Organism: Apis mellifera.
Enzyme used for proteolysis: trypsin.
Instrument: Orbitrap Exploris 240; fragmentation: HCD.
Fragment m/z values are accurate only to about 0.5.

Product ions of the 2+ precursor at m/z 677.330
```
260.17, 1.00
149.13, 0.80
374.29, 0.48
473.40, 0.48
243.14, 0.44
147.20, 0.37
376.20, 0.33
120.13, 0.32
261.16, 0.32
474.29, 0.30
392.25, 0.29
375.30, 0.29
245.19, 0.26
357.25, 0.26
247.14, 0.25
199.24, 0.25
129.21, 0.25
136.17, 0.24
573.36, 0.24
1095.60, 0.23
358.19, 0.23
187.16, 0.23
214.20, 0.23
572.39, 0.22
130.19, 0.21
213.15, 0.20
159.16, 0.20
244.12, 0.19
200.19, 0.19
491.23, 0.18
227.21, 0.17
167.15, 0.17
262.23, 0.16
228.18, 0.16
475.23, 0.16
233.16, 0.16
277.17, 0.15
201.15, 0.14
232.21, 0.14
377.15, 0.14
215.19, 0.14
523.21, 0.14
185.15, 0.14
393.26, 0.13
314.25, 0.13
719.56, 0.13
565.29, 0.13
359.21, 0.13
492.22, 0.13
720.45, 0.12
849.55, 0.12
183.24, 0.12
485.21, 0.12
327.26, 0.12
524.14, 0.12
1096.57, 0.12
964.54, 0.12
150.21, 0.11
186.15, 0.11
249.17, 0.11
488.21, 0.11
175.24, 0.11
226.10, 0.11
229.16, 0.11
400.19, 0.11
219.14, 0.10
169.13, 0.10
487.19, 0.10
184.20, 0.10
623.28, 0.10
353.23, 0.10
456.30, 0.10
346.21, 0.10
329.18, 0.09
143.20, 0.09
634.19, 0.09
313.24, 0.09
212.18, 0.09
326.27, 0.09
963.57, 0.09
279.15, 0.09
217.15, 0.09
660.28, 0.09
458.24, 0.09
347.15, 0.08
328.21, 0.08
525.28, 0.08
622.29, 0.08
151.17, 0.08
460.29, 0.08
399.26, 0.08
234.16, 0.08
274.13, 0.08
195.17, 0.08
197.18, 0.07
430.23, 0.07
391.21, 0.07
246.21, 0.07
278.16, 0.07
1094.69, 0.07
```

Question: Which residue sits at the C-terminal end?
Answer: Residue: lysine (K).

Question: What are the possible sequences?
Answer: MQMDEFVVNLK 0.90; or MQMDEFVVLNK 0.10

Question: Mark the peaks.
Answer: 260.17 is b(2) or y(2), 374.29 is y(3), 473.40 is y(4), 243.14 is b(2)-NH3, 147.20 is y(1), 120.13 is F immonium, 357.25 is y(3)-NH3, 572.39 is y(5), 232.21 is a(2), 719.56 is y(6), 488.21 is b(4)-H2O, 456.30 is y(4)-NH3, 963.57 is y(8), 391.21 is b(3), 1094.69 is y(9)

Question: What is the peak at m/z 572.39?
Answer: m/z 572.39 corresponds to y(5), i.e. the last 5 residues (VVNLK), charge 1+.

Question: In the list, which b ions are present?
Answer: b3.